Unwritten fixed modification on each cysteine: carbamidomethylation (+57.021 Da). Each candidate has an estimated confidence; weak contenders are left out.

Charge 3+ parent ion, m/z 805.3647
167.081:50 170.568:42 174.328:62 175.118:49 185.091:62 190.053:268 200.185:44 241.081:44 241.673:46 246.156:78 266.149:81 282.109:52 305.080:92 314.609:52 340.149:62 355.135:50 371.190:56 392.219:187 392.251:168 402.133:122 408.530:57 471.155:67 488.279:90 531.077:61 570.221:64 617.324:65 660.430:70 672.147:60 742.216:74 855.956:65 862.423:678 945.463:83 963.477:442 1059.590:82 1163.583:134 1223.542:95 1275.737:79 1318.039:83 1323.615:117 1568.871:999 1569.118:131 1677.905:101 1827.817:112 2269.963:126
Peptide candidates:
* [Acetyl]-M[Oxidation]DPSVIENFCSITGTSEIEAR [0.99]
Modified residues: acetylation on the N-terminus and oxidation on M1
Bond coverage: 11 of 20
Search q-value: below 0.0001
Protein match: NSFL1 cofactor p47 (G4VAK6)
Location: 1-21
Organism: Schistosoma mansoni
Neutral mass: 2413.072 Da
Ions assigned: y1 (175.118), y2 (246.156), y4 (488.279), y5 (617.324), y8 (862.423), y9 (963.477), y11 (1163.583), y12 (1323.615), b1 (190.053), b2 (305.080), b3 (402.133), y9-H2O (945.463), b2-CH4SO (241.081), b4-H2O (471.155), b5-H2O (570.221), int PS-H2O (167.081), int PS (185.091)

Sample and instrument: organism=Schistosoma mansoni. Reanalysis of shotgun proteomics data from dissected esophageal fragments of adult Schistosoma mansoni worms, aimed at characterising esophageal gland proteins (such as MEG proteins) as potential vaccine antigens. The original design compared esophageal fragments with the posterior male body as a reference proteome. Sample conditions: material: esophageal fragment of adult worm; time: adult, 45 days after mouse infection. Proteins were proteolysed with trypsin. Instrument: Q Exactive HF.